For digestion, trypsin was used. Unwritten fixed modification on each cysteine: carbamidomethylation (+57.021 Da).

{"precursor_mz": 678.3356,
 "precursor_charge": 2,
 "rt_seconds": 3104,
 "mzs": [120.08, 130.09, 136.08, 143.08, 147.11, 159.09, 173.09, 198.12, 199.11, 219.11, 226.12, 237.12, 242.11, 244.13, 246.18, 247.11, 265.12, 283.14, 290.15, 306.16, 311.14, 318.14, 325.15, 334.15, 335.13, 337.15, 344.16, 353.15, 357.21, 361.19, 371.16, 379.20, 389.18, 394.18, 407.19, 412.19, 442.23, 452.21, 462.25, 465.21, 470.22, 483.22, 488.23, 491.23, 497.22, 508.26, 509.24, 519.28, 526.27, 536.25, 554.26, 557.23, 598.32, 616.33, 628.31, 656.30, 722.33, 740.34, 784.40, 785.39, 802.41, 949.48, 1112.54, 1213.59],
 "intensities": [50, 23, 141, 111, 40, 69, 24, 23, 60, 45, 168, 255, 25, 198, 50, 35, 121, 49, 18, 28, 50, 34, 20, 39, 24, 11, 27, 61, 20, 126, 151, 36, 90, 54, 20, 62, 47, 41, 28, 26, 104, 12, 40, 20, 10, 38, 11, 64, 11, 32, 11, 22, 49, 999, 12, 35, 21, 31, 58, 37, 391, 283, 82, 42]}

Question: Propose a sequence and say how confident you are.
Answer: AATYFWPGSEVK, probability 99%

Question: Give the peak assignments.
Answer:
m/z 616.33: y(6)
m/z 802.41: y(7)
m/z 949.48: y(8)
m/z 237.12: TY-CO internal
m/z 244.13: b(3)
m/z 226.12: b(3)-H2O
m/z 371.16: PGSE internal
m/z 136.08: immonium Y
m/z 265.12: TY internal
m/z 143.08: b(2)
m/z 470.22: PGSEV internal
m/z 389.18: b(4)-H2O
m/z 1112.54: y(9)
m/z 159.09: immonium W
m/z 519.28: y(5)
m/z 412.19: TYF internal
m/z 784.40: y(7)-H2O
m/z 394.18: TYF-H2O internal
m/z 311.14: YF internal
m/z 246.18: y(2)
m/z 120.08: immonium F
m/z 598.32: y(6)-H2O
m/z 283.14: YF-CO internal
m/z 1213.59: y(10)
m/z 147.11: y(1)
m/z 488.23: FWPG internal
m/z 334.15: FW internal
m/z 379.20: a(4)
m/z 247.11: TY-H2O internal
m/z 536.25: b(5)-H2O
m/z 740.34: b(6)
m/z 462.25: y(4)
m/z 306.16: FW-CO internal
m/z 242.11: PGS internal
m/z 173.09: AT internal
m/z 130.09: y(1)-NH3
m/z 722.33: b(6)-H2O
m/z 357.21: y(3)-H2O
m/z 407.19: b(4)
m/z 483.22: ATYF internal
m/z 526.27: a(5)
m/z 554.26: b(5)
m/z 497.22: YFW internal

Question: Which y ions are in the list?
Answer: y1, y2, y4, y5, y6, y7, y8, y9 and y10.